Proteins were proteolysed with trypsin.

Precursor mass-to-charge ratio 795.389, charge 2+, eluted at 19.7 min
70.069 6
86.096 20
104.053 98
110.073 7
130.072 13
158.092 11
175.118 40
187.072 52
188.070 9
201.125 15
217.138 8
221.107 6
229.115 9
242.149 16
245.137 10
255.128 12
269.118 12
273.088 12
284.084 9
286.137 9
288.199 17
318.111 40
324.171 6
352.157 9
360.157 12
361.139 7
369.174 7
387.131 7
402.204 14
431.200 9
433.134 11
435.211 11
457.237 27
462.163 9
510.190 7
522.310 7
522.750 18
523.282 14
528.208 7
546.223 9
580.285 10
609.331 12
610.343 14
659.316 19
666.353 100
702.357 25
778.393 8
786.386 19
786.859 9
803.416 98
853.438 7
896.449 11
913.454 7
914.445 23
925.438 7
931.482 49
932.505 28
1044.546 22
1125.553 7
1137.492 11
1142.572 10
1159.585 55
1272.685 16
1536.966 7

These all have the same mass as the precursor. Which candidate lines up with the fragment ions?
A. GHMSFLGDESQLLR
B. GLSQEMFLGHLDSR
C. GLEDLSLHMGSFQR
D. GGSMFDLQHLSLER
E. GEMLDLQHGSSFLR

E - GEMLDLQHGSSFLR. Matched b and y ions per candidate: 2 for A, 1 for B, 1 for C, 1 for D and 18 for E.

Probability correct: 0.99
Assigned peaks: 86.096 Imm-L/I, 104.053 Imm-M, 110.073 Imm-H, 158.092 y1-NH3, 175.118 y1, 187.072 b2, 201.125 LD-CO internal, 229.115 LD internal, 242.149 LQ internal, 288.199 y2, 318.111 b3, 360.157 MLD internal, 402.204 y7²⁺, 431.200 b4, 457.237 y8-H2O²⁺, 522.310 y4, 528.208 b5-H2O, 546.223 b5, 580.285 y10²⁺, 609.331 y5, 659.316 b6, 666.353 y6, 702.357 y12²⁺, 786.386 p-H2O²⁺, 786.859 p-NH3²⁺, 803.416 y7, 913.454 y8-H2O, 914.445 y8-NH3, 931.482 y8, 1044.546 y9, 1137.492 b11-H2O, 1142.572 y10-NH3, 1159.585 y10, 1272.685 y11